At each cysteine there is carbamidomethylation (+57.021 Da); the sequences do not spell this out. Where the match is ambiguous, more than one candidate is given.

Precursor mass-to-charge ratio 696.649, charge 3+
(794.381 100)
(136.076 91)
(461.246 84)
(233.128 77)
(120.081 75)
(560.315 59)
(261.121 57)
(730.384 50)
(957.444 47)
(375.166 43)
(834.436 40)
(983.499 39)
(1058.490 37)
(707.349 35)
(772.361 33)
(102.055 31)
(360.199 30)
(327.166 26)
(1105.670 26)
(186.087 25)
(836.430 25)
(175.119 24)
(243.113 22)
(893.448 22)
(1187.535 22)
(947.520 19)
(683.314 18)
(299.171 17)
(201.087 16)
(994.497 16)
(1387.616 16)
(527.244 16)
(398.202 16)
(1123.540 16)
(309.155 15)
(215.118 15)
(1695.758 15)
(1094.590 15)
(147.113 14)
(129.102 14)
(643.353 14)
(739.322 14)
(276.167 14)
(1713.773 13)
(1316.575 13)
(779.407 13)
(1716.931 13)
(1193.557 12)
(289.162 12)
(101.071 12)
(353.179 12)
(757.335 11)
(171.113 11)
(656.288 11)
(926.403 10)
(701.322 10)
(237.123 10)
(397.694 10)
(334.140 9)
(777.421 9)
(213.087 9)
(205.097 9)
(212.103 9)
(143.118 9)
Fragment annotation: 101.071 [imm(Q)], 102.055 [imm(E)], 120.081 [imm(F)], 136.076 [imm(Y)], 175.119 [y1], 186.087 [internal AN], 201.087 [internal AE], 212.103 [internal NP], 233.128 [a2], 243.113 [b2-H2O], 261.121 [b2], 289.162 [y2], 309.155 [internal PTQ-H2O], 327.166 [internal PTQ], 334.140 [internal SM(+15.99)V], 360.199 [y3], 375.166 [b3], 397.694 [y7++], 398.202 [internal PTQA], 461.246 [y4], 527.244 [internal PTQAE], 560.315 [y5], 643.353 [y6-CH4SO], 656.288 [internal PTQAEE], 683.314 [b6-H2O], 701.322 [b6], 707.349 [y6], 730.384 [y7-CH4SO], 772.361 [b7], 794.381 [y7], 893.448 [y8-CH4SO], 957.444 [y8], 994.497 [y9-CH4SO], 1058.490 [y9], 1123.540 [y10-CH4SO], 1187.535 [y10], 1316.575 [y11], 1387.616 [y12], 1695.758 [y15-H2O], 1713.773 [y15]
First choice: (+42.01)-AFNPTQAEETYSM(+15.99)VTANR
Est. probability: 80%
Close rivals: none of these - 20%
Observed mass: 2086.925 Da

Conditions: The sample material stems from Nicotiana benthamiana. The sample: material: leaf nuclear fractions and isolated Cajal bodies; extract: fluorescence-activated sorted nuclei and particles, crosslink reversed; method: label-free, Orbitrap Exploris 480, top20 HCD; pooled peak list. Digestion: trypsin. Where isotope peaks gave a fragment's charge, it was converted to its singly charged m/z.